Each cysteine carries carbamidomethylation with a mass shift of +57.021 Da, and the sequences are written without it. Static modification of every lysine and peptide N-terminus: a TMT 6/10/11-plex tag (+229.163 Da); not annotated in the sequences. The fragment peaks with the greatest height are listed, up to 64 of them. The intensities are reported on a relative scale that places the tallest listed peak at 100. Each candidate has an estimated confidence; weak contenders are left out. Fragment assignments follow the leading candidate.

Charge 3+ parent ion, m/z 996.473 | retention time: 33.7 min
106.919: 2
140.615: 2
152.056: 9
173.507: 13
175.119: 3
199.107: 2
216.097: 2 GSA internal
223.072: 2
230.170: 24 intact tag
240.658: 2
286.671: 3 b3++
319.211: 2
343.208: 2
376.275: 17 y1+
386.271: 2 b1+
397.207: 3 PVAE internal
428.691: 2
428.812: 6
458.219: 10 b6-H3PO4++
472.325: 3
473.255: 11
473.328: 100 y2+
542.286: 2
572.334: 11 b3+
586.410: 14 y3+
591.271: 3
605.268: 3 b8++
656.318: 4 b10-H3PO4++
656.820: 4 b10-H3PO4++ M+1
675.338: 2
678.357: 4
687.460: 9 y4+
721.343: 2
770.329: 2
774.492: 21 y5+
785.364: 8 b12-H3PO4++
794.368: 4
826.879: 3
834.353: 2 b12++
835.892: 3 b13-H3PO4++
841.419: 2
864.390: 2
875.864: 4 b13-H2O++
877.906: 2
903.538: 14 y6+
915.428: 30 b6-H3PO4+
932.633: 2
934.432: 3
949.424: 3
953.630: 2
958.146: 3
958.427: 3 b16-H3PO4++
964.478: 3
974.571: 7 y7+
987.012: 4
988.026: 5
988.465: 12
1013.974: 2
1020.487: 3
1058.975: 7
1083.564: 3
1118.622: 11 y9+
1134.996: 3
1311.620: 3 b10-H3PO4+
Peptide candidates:
  RADNCS(+79.97)PVAEEETTGSAESTLPK	0.99
Mods: phosphorylation on S6
Elemental formula: C114[13C]8H202N31[15N]2O49PS
Calculated mass: 2986.3997 Da
Bonds covered: 12 of 22
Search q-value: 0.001

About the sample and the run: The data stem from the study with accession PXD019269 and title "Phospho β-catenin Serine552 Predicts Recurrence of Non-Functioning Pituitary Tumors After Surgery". The specimen is from Homo sapiens. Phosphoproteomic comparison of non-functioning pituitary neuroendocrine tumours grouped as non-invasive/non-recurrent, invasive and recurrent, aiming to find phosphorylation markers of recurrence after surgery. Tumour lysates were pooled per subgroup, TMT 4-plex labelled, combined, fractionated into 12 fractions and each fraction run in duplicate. Experimental condition: material: pituitary tumour tissue; clinical group: non-functioning pituitary tumour; extract: TiO2 phosphopeptide enrichment; tmt channels: non-invasive/non-recurrent (126), invasive (127, 129), recurrent (130); fraction: bRPLC fraction 6. Protease for the digest: trypsin. Fragmentation: HCD; instrument: LTQ Orbitrap.